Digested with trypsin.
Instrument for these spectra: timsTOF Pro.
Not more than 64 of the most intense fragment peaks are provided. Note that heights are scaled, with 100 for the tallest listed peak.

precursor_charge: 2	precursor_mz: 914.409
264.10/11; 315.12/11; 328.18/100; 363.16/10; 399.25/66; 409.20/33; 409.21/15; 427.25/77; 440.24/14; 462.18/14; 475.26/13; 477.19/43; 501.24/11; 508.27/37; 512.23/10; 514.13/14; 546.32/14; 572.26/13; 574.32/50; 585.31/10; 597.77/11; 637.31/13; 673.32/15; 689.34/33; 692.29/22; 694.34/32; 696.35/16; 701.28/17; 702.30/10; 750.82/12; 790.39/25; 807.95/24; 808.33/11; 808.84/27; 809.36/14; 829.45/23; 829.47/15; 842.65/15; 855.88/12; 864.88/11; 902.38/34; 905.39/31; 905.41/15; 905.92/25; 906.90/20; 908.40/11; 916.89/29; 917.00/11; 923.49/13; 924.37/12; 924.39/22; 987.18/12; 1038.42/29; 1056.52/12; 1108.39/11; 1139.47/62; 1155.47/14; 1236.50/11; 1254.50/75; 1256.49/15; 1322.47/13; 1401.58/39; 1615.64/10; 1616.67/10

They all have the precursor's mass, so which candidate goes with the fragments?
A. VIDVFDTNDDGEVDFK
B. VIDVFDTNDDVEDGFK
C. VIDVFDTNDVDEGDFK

Option A: VIDVFDTNDDGEVDFK. Series b and y, matched ions: 19 for A, 16 for B and 16 for C.

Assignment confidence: 99%
Ion assignments: b3 = 328.18, b4 = 427.25, y11 = 1254.50, a4 = 399.25, y10 = 1139.47, b5 = 574.32, internal-DVFD = 477.19, y12 = 1401.58, y4 = 508.27, b6 = 689.34, y6 = 694.34, y9 = 1038.42, b7 = 790.39, precursor-H2O++ isotope = 905.92, y12-H2O++ = 692.29, y8 = 924.39, y12++ = 701.28, precursor-H2O++ = 905.41, y3 = 409.21, y7 = 809.36, a5 = 546.32, y5 = 637.31, y15-H2O++ = 855.88, y13++ = 750.82, y15++ = 864.88, y14++ = 808.33, y11-H2O = 1236.50, y14 = 1615.64